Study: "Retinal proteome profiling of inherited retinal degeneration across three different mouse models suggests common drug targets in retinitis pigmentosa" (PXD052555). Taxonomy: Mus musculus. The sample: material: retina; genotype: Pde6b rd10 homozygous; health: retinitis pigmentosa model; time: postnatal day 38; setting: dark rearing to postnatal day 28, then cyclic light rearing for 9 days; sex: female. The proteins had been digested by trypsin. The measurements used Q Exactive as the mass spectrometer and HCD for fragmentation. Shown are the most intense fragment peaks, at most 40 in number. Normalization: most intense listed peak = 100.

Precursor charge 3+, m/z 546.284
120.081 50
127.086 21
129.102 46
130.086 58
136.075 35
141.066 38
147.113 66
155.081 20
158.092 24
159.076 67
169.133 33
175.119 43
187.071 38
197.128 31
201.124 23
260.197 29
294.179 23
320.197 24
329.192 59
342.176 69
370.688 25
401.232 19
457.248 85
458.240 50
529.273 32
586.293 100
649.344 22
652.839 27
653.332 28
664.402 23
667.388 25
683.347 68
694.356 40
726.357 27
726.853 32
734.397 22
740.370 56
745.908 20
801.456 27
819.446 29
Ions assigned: [(127.086, "int. GP-CO"), (155.081, "int. GP"), (158.092, "y1-NH3"), (159.076, "int. EG-CO"), (169.133, "a2"), (175.119, "y1"), (187.071, "int. EG"), (197.128, "b2"), (329.192, "y3"), (342.176, "y7++"), (370.688, "y8++"), (457.248, "b4"), (458.240, "y4"), (529.273, "y5"), (586.293, "y6"), (667.388, "b6"), (683.347, "y7"), (740.370, "y8")]
Top candidate: PVLM[+15.9949]PLTEGPGAEGPR [98%]
Calculated mass: 1635.8290 Da | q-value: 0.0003 | Source protein: Transcription intermediary factor 1-beta (Trim28, Q62318) | Location: 576-591 | Precursor neutral mass: 1635.830 Da | Order taken from the database: P1-V2, L3-M4, P5-L6, T7-E8, G14-P15